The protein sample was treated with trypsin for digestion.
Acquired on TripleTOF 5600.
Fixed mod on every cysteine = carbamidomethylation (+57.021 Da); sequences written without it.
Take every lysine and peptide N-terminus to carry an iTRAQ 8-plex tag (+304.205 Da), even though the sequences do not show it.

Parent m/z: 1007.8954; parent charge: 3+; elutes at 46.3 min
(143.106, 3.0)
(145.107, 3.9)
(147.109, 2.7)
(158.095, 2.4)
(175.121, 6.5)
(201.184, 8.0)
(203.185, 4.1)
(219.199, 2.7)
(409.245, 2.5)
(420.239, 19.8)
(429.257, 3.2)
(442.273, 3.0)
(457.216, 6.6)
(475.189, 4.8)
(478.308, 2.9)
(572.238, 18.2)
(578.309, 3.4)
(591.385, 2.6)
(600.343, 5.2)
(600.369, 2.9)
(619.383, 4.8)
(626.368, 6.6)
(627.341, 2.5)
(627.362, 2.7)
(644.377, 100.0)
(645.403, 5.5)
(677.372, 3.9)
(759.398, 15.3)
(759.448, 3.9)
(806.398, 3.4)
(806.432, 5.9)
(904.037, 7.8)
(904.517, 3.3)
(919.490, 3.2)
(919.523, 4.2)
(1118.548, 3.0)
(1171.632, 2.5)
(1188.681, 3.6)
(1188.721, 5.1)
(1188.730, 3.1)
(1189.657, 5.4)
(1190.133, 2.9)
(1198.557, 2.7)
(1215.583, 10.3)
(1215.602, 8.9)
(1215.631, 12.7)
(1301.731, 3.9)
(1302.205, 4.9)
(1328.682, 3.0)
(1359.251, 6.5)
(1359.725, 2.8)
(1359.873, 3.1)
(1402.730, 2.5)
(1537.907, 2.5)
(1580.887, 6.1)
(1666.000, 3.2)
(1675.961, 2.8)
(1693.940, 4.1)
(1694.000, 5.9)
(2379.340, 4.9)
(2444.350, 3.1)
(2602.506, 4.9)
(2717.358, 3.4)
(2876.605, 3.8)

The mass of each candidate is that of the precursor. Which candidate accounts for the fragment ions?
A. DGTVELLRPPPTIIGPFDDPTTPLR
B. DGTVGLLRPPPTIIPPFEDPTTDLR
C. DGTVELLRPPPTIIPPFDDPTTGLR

Answer: C
Match counts for b and y ions: 14 for A, 6 for B and 18 for C.

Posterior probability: 0.99
What each peak is: y1-NH3 158.095; y1 175.121; int. PPTI 409.245; b1 420.239; int. PPFDD 572.238; b3 578.309; int. PPPTII 619.383; y6-H2O 626.368; y6-NH3 627.341; y6 644.377; b4 677.372; y7 759.398; b5 806.432; b14++ 904.037; b6 919.490; y10 1118.548; b8 1188.681; b19++ 1189.657; y11-NH3 1198.557; y11 1215.602; y24++ 1301.731; y12 1328.682; b12 1580.887; b13-H2O 1675.961; b13 1694.000; y22 2444.350